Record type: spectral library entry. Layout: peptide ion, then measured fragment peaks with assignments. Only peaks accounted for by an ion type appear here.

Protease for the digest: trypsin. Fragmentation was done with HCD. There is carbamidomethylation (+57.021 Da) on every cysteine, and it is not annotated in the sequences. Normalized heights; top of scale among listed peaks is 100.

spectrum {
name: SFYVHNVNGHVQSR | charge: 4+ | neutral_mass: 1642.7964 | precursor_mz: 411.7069
mz	Relative intensity	Ion
120.081	100	Imm-F
136.076	57	Imm-Y
175.119	12	y1
186.124	9	internal NV-CO
207.113	83	a2
214.118	4	internal NV
235.108	7	b2
237.135	9	internal VH
252.110	14	internal HN
262.152	10	y2
283.144	10	internal FY-CO
311.139	5	internal FY
313.672	8	y5²⁺
351.176	6	internal VHN
383.195	36	y10³⁺
390.210	24	y3
399.201	12	y7²⁺
400.199	7	internal YVH
416.218	6	y11³⁺
470.575	7	y12³⁺
470.908	7	y12³⁺ M+1
489.279	32	y4
505.761	15	y9²⁺
565.777	6	y10-NH3²⁺
574.290	18	y10²⁺
626.336	6	y5
683.359	10	y6
797.401	18	y7
896.471	8	y8
1010.514	13	y9
}
ID confidence: almost certain

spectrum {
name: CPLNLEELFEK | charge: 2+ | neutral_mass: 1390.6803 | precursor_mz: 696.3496
mz	Relative intensity	Ion
102.056	20	Imm-E
120.081	71	Imm-F
129.103	41	y1-H2O
130.087	38	y1-NH3
133.043	65	a1
147.113	58	y1
183.150	39	internal PL-CO
200.140	9	internal LN-CO
211.145	17	internal PL
215.140	6	internal LE-CO
228.135	24	internal LN
230.096	31	a2
240.081	9	b2-H2O
243.134	14	internal LE
249.124	8	internal FE-CO
258.091	23	b2
258.145	49	y2-H2O
276.156	38	y2
277.118	11	internal FE
325.188	19	internal PLN
353.165	10	b3-H2O
357.177	7	internal NLE
371.175	100	b3
390.202	7	internal ELF
423.224	46	y3
438.272	8	internal PLNL
468.192	15	b4-NH3
485.215	22	b4
519.245	6	internal EELF
536.310	29	y4
581.276	11	b5-NH3
598.304	13	b5
616.335	22	y10²⁺
665.354	23	y5
687.343	25	precursor-H2O²⁺
710.320	7	b6-NH3
776.386	8	y6-H2O
794.394	42	y6
838.373	7	b7-H2O
839.370	10	b7-NH3
856.389	15	b7
907.477	35	y7
951.461	7	b8-H2O
952.453	8	b8-NH3
969.479	7	b8
1004.495	12	y8-NH3
1021.522	68	y8
1134.604	39	y9
1231.666	8	y10
}
ID confidence: almost certain

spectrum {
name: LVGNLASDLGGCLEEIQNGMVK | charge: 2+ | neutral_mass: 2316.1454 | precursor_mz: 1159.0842
mz	Relative intensity	Ion
172.072	17	internal GN
185.166	14	a2
213.160	32	b2
228.134	14	internal NL
285.156	67	internal GNL
356.192	24	internal IQN
384.224	28	b4
434.246	33	y4
469.318	21	a5
497.308	29	b5
548.286	21	y5
568.351	27	b6
676.343	28	y6
789.428	41	y7
918.473	32	y8
1047.518	31	y9
1377.643	27	y12
1378.653	34	y12 M+1
1434.668	100	y13
1547.759	46	y14
1662.799	31	y15
1749.831	69	y16
1820.858	65	y17
}
ID confidence: almost certain

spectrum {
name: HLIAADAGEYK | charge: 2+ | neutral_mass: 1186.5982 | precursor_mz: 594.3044
mz	Relative intensity	Ion
84.045	4	Imm-E-H2O
84.082	21	Imm-K-NH3
86.097	73	Imm-L/I
102.056	13	Imm-E
110.072	100	Imm-H
129.103	23	y1-H2O
130.087	15	y1-NH3
136.076	20	Imm-Y
147.113	24	y1
187.071	4	internal AD
223.156	76	a2
251.151	75	b2
258.110	10	internal AAD
292.164	3	y2-H2O
310.176	29	y2
329.146	4	internal AADA
346.224	22	b3-H2O
364.237	10	b3
371.195	4	internal IAAD
496.241	10	y4
567.279	20	y5
621.334	5	b6
682.303	5	y6
753.343	9	y7
824.380	16	y8
878.432	4	b9
937.463	35	y9
1050.546	10	y10
}
ID confidence: highly likely